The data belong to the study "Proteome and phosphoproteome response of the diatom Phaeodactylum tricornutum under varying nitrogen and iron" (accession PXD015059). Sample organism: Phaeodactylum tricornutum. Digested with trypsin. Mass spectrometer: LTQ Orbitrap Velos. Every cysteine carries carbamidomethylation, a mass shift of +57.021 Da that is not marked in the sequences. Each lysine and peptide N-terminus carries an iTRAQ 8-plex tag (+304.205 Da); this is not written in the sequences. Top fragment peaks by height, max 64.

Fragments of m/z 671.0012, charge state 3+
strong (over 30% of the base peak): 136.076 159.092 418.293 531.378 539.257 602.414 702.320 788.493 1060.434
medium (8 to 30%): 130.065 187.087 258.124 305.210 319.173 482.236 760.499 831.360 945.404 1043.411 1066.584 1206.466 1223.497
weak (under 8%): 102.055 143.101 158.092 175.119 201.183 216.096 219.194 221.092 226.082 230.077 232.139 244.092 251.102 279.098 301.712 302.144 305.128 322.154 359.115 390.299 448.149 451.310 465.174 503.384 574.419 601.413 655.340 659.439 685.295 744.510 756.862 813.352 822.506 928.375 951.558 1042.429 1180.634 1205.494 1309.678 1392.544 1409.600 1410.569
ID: LIAWYDNEYGYSGR
Match probability: 99%
Error: +1.4 ppm
Intensity explained: 91%
Protein's organism: Phaeodactylum tricornutum
Measured neutral mass: 2009.982 Da
Fragment annotation:
602.41,b3+
136.08,imm. Y
159.09,imm. W
418.29,b1+
539.26,y5+
531.38,b2+
702.32,y6+
1060.43,y9+
788.49,b4+
945.40,y8+
1223.50,y10+
1043.41,y9-NH3+
831.36,y7+
319.17,y3+
258.12,int AW
1206.47,y10-NH3+
482.24,y4+
760.50,a4+
1066.58,b6+
305.21,tag ion
175.12,y1+
951.56,b5+
279.10,int YD
503.38,a2+
574.42,a3+
813.35,y7-H2O+
390.30,a1+
302.14,y3-NH3+
1180.63,b7+
928.38,y8-NH3+
232.14,y2+
102.06,imm. E
230.08,int DN
465.17,int WYD
244.09,int NE
1309.68,b8+
226.08,int NE-H2O
216.10,int NE-CO
221.09,int YG
685.30,y6-NH3+
1392.54,y11-NH3+
1205.49,y10-H2O+
1042.43,y9-H2O+
251.10,int YS
158.09,y1-NH3+